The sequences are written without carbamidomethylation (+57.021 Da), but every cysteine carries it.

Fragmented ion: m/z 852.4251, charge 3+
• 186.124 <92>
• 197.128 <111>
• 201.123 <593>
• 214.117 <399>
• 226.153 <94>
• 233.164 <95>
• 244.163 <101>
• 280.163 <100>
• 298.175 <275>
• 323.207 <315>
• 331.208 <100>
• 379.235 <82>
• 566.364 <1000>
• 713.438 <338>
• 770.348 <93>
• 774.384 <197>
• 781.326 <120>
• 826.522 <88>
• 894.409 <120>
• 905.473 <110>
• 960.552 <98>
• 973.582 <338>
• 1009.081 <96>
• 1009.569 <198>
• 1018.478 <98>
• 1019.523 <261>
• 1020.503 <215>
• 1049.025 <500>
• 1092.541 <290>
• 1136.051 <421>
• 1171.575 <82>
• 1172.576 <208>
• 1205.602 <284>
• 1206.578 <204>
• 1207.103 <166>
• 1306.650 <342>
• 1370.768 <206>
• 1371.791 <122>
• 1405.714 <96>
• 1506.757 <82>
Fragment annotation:
  1049.025 y19++
  1136.051 y21++
  214.117 b3
  1092.541 y20++
  774.384 y7
  1207.103 y23++
  894.409 y16++
  781.326 y14++
  186.124 a3
  1171.575 y22++
Leading candidate: AAAASSPVLLLLGEEDEDEEGAGRR [90%]
Calculated mass: 2554.2511 Da; Error: +0.9 ppm; Share of listed intensity explained: 27%; Bond coverage: 8 of 24; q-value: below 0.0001; Species: Mus musculus; Neutral mass: 2554.253 Da; Stretches of unproven order: P7-L9, L12-D18, E19-R25

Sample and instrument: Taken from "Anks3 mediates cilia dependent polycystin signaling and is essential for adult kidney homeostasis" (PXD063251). organism=Mus musculus. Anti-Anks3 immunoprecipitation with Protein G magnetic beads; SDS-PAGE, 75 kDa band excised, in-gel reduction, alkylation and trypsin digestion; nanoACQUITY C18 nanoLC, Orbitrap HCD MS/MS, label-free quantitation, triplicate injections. Recorded for this sample: strain: Pkd1 flox/flox; Pax8rtTA; TetOCre; material: primary kidney cell culture; extract: anti-Anks3 immunoprecipitate, 75 kDa gel band. Digestion: trypsin. Which instrument? Q Exactive Plus.